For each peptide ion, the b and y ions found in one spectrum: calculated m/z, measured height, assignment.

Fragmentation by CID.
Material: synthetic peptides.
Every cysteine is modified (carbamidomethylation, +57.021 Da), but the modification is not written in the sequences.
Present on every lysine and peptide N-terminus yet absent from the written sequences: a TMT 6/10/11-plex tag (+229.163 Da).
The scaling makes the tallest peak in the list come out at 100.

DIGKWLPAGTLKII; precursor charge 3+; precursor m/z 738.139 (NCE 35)
- 586.3656 | 100 = b_6 2+
- 1041.6869 | 53 = y_8
- 529.8236 | 30 = b_5 2+
- 437.3022 | 9 = y_6 2+
- 873.5970 | 9 = y_6
- 670.4105 | 8 = b_8 2+
- 934.6105 | 8 = y_13 2+
- 1171.7240 | 6 = b_6
- 345.1971 | 5 = b_1
- 521.3471 | 5 = y_8 2+
- 602.4438 | 5 = y_3
- 670.9288 | 5 = y_10 2+
- 878.0685 | 5 = y_12 2+
- 715.5280 | 4 = y_4
- 805.9872 | 4 = b_11 2+
- 944.6342 | 4 = y_7
- 1154.7710 | 4 = y_9
- 634.8920 | 3 = b_7 2+
- 698.9213 | 3 = b_9 2+
- 816.5756 | 3 = y_5
- 1041.1581 | 3 = b_13 2+
- 1058.6399 | 3 = b_5
- 458.2812 | 2 = b_2
- 749.4451 | 2 = b_10 2+
- 872.5605 | 2 = b_4
- 577.8892 | 1 = y_9 2+
- 1340.8503 | 1 = y_10

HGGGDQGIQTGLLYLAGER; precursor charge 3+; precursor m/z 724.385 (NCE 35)
- 675.8518 | 100 = b_12 2+
- 905.9861 | 75 = b_16 2+
- 708.3675 | 68 = y_6
- 813.9255 | 66 = b_14 2+
- 870.4675 | 64 = b_15 2+
- 610.8353 | 51 = y_11 2+
- 821.4516 | 45 = y_7
- 619.3098 | 43 = b_11 2+
- 419.7039 | 35 = b_7 2+
- 732.3939 | 35 = b_13 2+
- 432.2201 | 34 = y_4
- 540.2752 | 32 = b_9 2+
- 545.3042 | 32 = y_5
- 991.5571 | 32 = y_9
- 951.4846 | 29 = b_8
- 361.1830 | 28 = y_3
- 934.5356 | 28 = y_8
- 476.2459 | 21 = b_8 2+
- 1092.6047 | 21 = y_10
- 590.7991 | 17 = b_10 2+
- 653.3204 | 17 = b_5
- 1220.6633 | 15 = y_11
- 667.3774 | 13 = y_12 2+
- 838.4005 | 11 = b_7
- 999.0181 | 11 = b_18 2+
- 391.1931 | 7 = b_6 2+
- 781.3790 | 6 = b_6
- 411.2294 | 5 = y_7 2+
- 1079.5431 | 4 = b_9
- 304.1616 | 3 = y_2
- 327.1639 | 3 = b_5 2+
- 367.2291 | 3 = b_1
- 546.8060 | 3 = y_10 2+
- 759.9174 | 3 = y_14 2+
- 467.7715 | 2 = y_8 2+
- 496.2822 | 1 = y_9 2+
- 538.2935 | 1 = b_4

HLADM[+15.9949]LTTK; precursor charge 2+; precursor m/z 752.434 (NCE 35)
- 666.3773 | 100 = b_4
- 838.4905 | 49 = y_5
- 480.3132 | 27 = b_2
- 367.2291 | 24 = b_1
- 1024.5546 | 20 = y_7
- 551.3503 | 17 = b_3
- 578.3711 | 16 = y_3
- 1137.6387 | 16 = y_8
- 376.2757 | 15 = y_1
- 477.3234 | 12 = y_2
- 953.5175 | 11 = y_6
- 691.4551 | 10 = y_4
- 926.4967 | 7 = b_6
- 813.4127 | 5 = b_5
- 1128.5920 | 5 = b_8
- 1027.5444 | 3 = b_7
- 569.3230 | 2 = y_8 2+

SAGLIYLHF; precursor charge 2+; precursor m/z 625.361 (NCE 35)
- 947.5764 | 100 = b_7
- 542.8213 | 84 = b_8 2+
- 834.4922 | 47 = b_6
- 671.4290 | 31 = b_5
- 303.1452 | 29 = y_2
- 558.3448 | 10 = b_4
- 579.2925 | 8 = y_4
- 416.2292 | 5 = y_3
- 445.2608 | 2 = b_3
- 388.2393 | 1 = b_2
- 692.3766 | 1 = y_5

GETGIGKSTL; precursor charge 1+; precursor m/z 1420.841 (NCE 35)
- 1101.6669 | 100 = b_7
- 1005.6142 | 46 = y_8
- 1289.7466 | 41 = b_9
- 1188.6989 | 39 = b_8
- 734.4610 | 37 = y_5
- 904.5665 | 23 = y_7
- 687.3875 | 20 = b_5
- 1134.6567 | 15 = y_9
- 574.3034 | 14 = b_4
- 744.4089 | 11 = b_6
- 847.5450 | 9 = y_6
- 677.4395 | 7 = y_4
- 517.2819 | 4 = b_3
- 416.2343 | 2 = b_2

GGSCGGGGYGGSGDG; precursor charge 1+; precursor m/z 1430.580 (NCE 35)
- 1355.5483 | 100 = b_14
- 982.4250 | 20 = b_9
- 819.3617 | 14 = b_8
- 1096.4679 | 14 = b_11
- 1183.5000 | 11 = b_12
- 1039.4464 | 10 = b_10
- 762.3402 | 7 = b_7
- 648.2973 | 6 = b_5
- 1240.5214 | 6 = b_13
- 591.2758 | 4 = b_4
- 431.2452 | 3 = b_3
- 705.3187 | 3 = b_6
- 1000.3425 | 3 = y_12
- 1144.3960 | 2 = y_14

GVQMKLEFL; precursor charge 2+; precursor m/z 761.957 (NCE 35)
- 622.8755 | 100 = b_7 2+
- 696.4097 | 33 = b_8 2+
- 558.3542 | 19 = b_6 2+
- 501.8122 | 17 = b_5 2+
- 514.3187 | 6 = b_3
- 878.5549 | 6 = y_5
- 1137.6539 | 6 = y_7
- 1009.5953 | 5 = y_6
- 386.2601 | 4 = b_2
- 645.3591 | 4 = b_4
- 287.1917 | 3 = b_1
- 1236.7223 | 3 = y_8
- 1002.6171 | 1 = b_5

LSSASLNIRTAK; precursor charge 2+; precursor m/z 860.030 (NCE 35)
- 1376.8059 | 100 = y_11
- 1289.7739 | 37 = y_10
- 1131.7047 | 36 = y_8
- 343.2543 | 33 = b_1
- 817.5457 | 31 = y_5
- 902.5145 | 30 = b_7
- 688.9066 | 29 = y_11 2+
- 376.2757 | 28 = y_1
- 931.5886 | 27 = y_6
- 1202.7418 | 26 = y_9
- 675.3875 | 24 = b_5
- 704.4617 | 23 = y_4
- 1044.6727 | 23 = y_7
- 430.2863 | 22 = b_2
- 588.3555 | 22 = b_4
- 517.3184 | 20 = b_3
- 1015.5985 | 20 = b_8
- 1171.6996 | 20 = b_9
- 1343.7844 | 19 = b_11
- 548.3605 | 18 = y_3
- 672.3959 | 18 = b_11 2+
- 788.4716 | 18 = b_6
- 1272.7473 | 17 = b_10
- 636.8773 | 14 = b_10 2+
- 586.3535 | 13 = b_9 2+
- 447.3128 | 12 = y_2
- 601.8746 | 8 = y_9 2+
- 522.8400 | 5 = y_7 2+
- 645.3906 | 5 = y_10 2+
- 566.3560 | 3 = y_8 2+
- 466.2979 | 2 = y_6 2+

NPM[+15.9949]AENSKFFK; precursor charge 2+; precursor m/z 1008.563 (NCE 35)
- 836.9603 | 100 = y_10 2+
- 1672.9133 | 54 = y_10
- 1228.7454 | 48 = y_6
- 344.2131 | 35 = b_1
- 788.3810 | 33 = b_5
- 670.4125 | 24 = y_3
- 820.9290 | 24 = b_10 2+
- 523.3442 | 19 = y_2
- 1640.8507 | 19 = b_10
- 1114.7025 | 17 = y_5
- 1357.7880 | 17 = y_7
- 1428.8251 | 17 = y_8
- 376.2757 | 16 = y_1
- 1027.6704 | 14 = y_4
- 1493.7822 | 14 = b_9
- 614.8763 | 13 = y_6 2+
- 714.9162 | 13 = y_8 2+
- 1346.7139 | 13 = b_8
- 902.4240 | 11 = b_6
- 659.3384 | 8 = b_4
- 679.3976 | 6 = y_7 2+
- 441.2659 | 5 = b_2
- 588.3013 | 5 = b_3
- 673.8606 | 5 = b_8 2+
- 747.3948 | 5 = b_9 2+
- 1575.8605 | 5 = y_9
- 989.4559 | 3 = b_7

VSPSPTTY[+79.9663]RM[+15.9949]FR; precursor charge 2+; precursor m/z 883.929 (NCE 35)
- 416.2707 | 100 = b_2
- 329.2386 | 69 = b_1
- 1351.5864 | 50 = y_10
- 719.8129 | 47 = y_11 2+
- 600.3555 | 45 = b_4
- 1438.6185 | 43 = y_11
- 796.8727 | 27 = b_11 2+
- 1167.5017 | 24 = y_8
- 676.2969 | 18 = y_10 2+
- 798.4559 | 18 = b_6
- 1298.6343 | 17 = b_9
- 627.7705 | 16 = y_9 2+
- 1254.5337 | 15 = y_9
- 1592.7382 | 15 = b_11
- 322.1874 | 12 = y_2
- 584.2545 | 9 = y_8 2+
- 469.2228 | 8 = y_3
- 513.3234 | 8 = b_3
- 899.5035 | 7 = b_7
- 697.4082 | 6 = b_5
- 969.4012 | 6 = y_6
- 1070.4489 | 5 = y_7
- 1445.6697 | 5 = b_10
- 625.3239 | 4 = y_4
- 649.8208 | 3 = b_9 2+
- 723.3385 | 3 = b_10 2+
- 1142.5332 | 2 = b_8
- 485.2043 | 1 = y_6 2+
- 535.7281 | 1 = y_7 2+

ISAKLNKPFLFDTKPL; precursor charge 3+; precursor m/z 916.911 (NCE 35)
- 1031.6371 | 100 = b_12 2+
- 687.4603 | 34 = y_4
- 721.9868 | 34 = b_7 2+
- 1203.7400 | 23 = y_15 2+
- 1306.7609 | 19 = y_9
- 832.5130 | 18 = y_10 2+
- 802.4872 | 15 = y_5
- 844.0473 | 13 = b_9 2+
- 1260.7898 | 12 = b_14 2+
- 858.5813 | 9 = b_4
- 949.5556 | 9 = y_6
- 889.5345 | 8 = y_11 2+
- 900.5894 | 8 = b_10 2+
- 1085.7083 | 7 = b_6
- 974.1235 | 6 = b_11 2+
- 971.6653 | 5 = b_5
- 1062.6396 | 5 = y_7
- 1082.1609 | 5 = b_13 2+
- 1124.7054 | 5 = y_13 2+
- 343.2543 | 4 = b_1
- 946.0765 | 4 = y_12 2+
- 586.4125 | 3 = y_3
- 770.5131 | 3 = b_8 2+
- 1160.2240 | 3 = y_14 2+
- 1309.3162 | 3 = b_15 2+
- 1442.9662 | 3 = b_7
- 430.2863 | 2 = b_2
- 501.3234 | 2 = b_3
- 543.3578 | 2 = b_6 2+
- 1209.7081 | 2 = y_8

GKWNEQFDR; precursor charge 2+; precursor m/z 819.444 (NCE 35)
- 732.3878 | 100 = b_8 2+
- 1463.7683 | 92 = b_8
- 1073.6144 | 30 = b_5
- 565.2729 | 25 = y_4
- 601.3401 | 11 = b_6 2+
- 674.8743 | 9 = b_7 2+
- 994.4377 | 9 = y_7
- 644.4496 | 8 = b_2
- 676.3514 | 7 = y_8 2+
- 944.5718 | 7 = b_4
- 537.3109 | 6 = b_5 2+
- 808.3584 | 4 = y_6
- 1201.6730 | 4 = b_6
- 1348.7413 | 4 = b_7
- 472.7896 | 3 = b_4 2+
- 694.3155 | 3 = y_5
- 830.5289 | 3 = b_3
- 290.1459 | 2 = y_2
- 437.2143 | 2 = y_3

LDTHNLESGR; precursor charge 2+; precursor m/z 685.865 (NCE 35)
- 458.2812 | 100 = b_2
- 913.4486 | 73 = y_8
- 1052.5574 | 33 = b_7
- 319.1725 | 27 = y_3
- 405.7190 | 20 = b_5 2+
- 1028.4756 | 20 = y_9
- 343.2543 | 13 = b_1
- 526.7823 | 13 = b_7 2+
- 559.3289 | 13 = b_3
- 561.2991 | 13 = y_5
- 675.3420 | 13 = y_6
- 812.4009 | 13 = y_7
- 1196.6108 | 13 = b_9
- 448.2150 | 7 = y_4
- 570.2983 | 7 = b_8 2+
- 598.8091 | 7 = b_9 2+
- 696.3878 | 7 = b_4
- 810.4307 | 7 = b_5
- 923.5148 | 7 = b_6

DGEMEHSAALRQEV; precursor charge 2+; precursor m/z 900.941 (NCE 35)
- 842.4016 | 100 = b_13 2+
- 1010.5378 | 59 = y_9
- 791.3443 | 50 = b_5
- 1456.6849 | 41 = y_13
- 713.8510 | 36 = b_11 2+
- 1270.6208 | 33 = y_11
- 531.2885 | 28 = y_4
- 345.1971 | 27 = b_1
- 873.4789 | 25 = y_8
- 728.8461 | 22 = y_13 2+
- 777.8802 | 21 = b_12 2+
- 579.2584 | 18 = b_9 2+
- 1139.5803 | 16 = y_10
- 662.3017 | 15 = b_4
- 786.4468 | 15 = y_7
- 1157.5094 | 15 = b_9
- 928.4032 | 14 = b_6
- 1015.4352 | 14 = b_7
- 644.3726 | 13 = y_5
- 715.4097 | 13 = y_6
- 570.2938 | 9 = y_10 2+
- 1086.4723 | 9 = b_8
- 635.8141 | 7 = y_11 2+
- 543.7398 | 6 = b_8 2+
- 700.3354 | 6 = y_12 2+
- 1399.6635 | 4 = y_12
- 402.2186 | 3 = b_2
- 508.2213 | 3 = b_7 2+
- 1426.6946 | 2 = b_11
- 1554.7532 | 2 = b_12
- 375.1874 | 1 = y_3